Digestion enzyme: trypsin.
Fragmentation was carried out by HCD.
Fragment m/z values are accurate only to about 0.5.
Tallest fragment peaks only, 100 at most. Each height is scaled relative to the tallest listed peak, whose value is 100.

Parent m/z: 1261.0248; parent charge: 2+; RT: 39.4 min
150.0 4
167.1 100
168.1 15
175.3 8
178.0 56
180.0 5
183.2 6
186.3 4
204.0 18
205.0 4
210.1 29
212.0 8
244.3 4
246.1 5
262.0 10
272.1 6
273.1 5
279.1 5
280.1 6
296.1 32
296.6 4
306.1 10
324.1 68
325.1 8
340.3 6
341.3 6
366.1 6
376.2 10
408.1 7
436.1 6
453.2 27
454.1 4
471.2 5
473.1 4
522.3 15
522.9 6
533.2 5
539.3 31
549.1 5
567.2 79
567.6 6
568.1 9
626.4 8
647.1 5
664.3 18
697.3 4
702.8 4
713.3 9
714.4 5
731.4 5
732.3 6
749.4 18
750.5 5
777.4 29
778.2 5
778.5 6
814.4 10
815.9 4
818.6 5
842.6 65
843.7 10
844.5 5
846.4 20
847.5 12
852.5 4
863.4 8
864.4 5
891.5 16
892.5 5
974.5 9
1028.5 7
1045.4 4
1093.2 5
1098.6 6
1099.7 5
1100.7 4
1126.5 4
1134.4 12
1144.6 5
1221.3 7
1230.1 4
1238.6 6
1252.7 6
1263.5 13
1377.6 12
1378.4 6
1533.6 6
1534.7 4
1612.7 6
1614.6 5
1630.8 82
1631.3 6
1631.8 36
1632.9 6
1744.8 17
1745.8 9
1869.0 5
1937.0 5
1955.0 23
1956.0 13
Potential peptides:
1. (cam)-HEENPINPGVDQC(cam)C(cam)TSSYSNR	low, 60%
2. H(cam)EENPINPGVDQC(cam)C(cam)TSSYSNR	very low, 10%
Observed mass: 2520.035 Da
What each peak is for the first candidate:
- 175.3: y1
- 376.2: y3
- 539.3: y4
- 626.4: y5
- 713.3: y6
- 814.4: y7
- 974.5: y8
- 1134.4: y9
- 1377.6: y11
- 1533.6: y13
- 1630.8: y14
- 815.9: y14 2+
- 1744.8: y15
- 1955.0: y17
- 324.1: b2
- 453.2: b3
- 567.2: b4
- 664.3: b5
- 777.4: b6
- 891.5: b7
- 1045.4: b9
- 1144.6: b10
- 272.1: y2-NH3
- 522.3: y4-NH3
- 1612.7: y14-H2O
- 306.1: b2-H2O
- 647.1: b5-NH3
- 1028.5: b9-NH3
- 1126.5: b10-H2O
- 167.1: a1
- 296.1: a2
- 749.4: a6
- 863.4: a7
- 454.1: b3 M+1
- 714.4: y6 M+1
- 892.5: b7 M+1
- 1534.7: y13 M+1
- 1745.8: y15 M+1
- 1956.0: y17 M+1